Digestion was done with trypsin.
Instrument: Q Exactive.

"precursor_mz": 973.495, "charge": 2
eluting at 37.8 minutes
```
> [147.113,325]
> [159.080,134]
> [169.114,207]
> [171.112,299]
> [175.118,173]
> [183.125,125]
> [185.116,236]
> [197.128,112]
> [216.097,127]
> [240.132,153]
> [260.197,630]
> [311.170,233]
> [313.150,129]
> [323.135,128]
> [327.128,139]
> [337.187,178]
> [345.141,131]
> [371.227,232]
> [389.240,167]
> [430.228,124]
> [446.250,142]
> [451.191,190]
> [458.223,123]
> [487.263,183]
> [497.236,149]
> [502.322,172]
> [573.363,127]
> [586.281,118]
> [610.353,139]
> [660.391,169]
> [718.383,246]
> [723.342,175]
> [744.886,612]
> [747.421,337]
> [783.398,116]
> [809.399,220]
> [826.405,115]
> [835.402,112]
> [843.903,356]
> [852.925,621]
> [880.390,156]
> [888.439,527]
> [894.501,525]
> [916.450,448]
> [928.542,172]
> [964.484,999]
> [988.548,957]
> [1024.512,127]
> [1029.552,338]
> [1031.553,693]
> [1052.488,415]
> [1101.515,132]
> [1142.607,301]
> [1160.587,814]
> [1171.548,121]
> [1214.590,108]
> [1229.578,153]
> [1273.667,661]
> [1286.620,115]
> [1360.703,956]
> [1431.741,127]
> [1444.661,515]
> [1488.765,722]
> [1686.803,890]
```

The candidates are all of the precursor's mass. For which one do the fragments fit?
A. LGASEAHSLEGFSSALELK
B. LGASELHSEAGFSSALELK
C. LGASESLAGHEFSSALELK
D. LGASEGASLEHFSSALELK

Best fit: D
Matched b and y ions by option: 20 for A, 20 for B, 21 for C and 26 for D.

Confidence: 0.99
Identified fragments:
147.113,y1
171.112,b2
216.097,GAS internal
260.197,y2
311.170,b4-H2O
345.141,GASE internal
371.227,y3-H2O
389.240,y3
430.228,a5
458.223,b5
497.236,b6-H2O
502.322,y4
573.363,y5
586.281,b7
660.391,y6
744.886,y14^2
747.421,y7
809.399,y15^2
843.903,b17^2
852.925,y16^2
888.439,y17^2
894.501,y8
964.484,parent-H2O^2
1031.553,y9
1052.488,b11
1160.587,y10
1273.667,y11
1286.620,b13
1360.703,y12
1431.741,y13
1444.661,b15
1488.765,y14
1686.803,b17